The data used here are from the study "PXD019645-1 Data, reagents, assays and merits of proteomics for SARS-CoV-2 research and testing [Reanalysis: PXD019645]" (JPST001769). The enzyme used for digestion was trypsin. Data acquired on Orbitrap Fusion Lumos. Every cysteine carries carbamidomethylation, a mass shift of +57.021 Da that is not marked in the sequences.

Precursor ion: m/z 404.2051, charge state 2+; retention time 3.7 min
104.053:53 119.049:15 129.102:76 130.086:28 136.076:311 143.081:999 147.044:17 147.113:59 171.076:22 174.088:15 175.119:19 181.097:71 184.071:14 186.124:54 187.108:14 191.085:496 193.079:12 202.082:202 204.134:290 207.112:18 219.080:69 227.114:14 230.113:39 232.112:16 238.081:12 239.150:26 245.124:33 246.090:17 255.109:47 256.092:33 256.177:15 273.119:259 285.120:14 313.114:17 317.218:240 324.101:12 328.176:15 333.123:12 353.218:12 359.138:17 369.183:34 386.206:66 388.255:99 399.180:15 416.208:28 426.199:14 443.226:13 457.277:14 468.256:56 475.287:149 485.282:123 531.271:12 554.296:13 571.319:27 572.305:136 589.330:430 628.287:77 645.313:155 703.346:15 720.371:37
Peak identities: 147.113 y1 +K | 204.134 y2 +G | 317.218 y3 +L | 388.255 y4 +A | 475.287 y5 +S | 589.330 y6 +N | 720.371 y7 +M | 219.080 b2 +SM | 333.123 b3 +N | 129.102 y1-H2O | 130.086 y1-NH3 | 186.124 y2-H2O | 187.108 y2-NH3 | 457.277 y5-H2O | 571.319 y6-H2O | 572.305 y6-NH3 | 703.346 y7-NH3 | 191.085 a2 | 174.088 int. NS-CO | 184.071 int. NS-H2O | 202.082 int. NS | 246.090 int. MN | 255.109 int. NSA-H2O | 273.119 int. NSA | 386.206 int. NSAL | 104.053 M immonium
Proposed sequence: SMNSALGK
Confidence: firm
Modifications: none
Calculated mass: 806.3956 Da
Precursor error: +0.0 ppm
Explained intensity: 56%
Observed mass: 806.396 Da
Order not shown by the fragments: none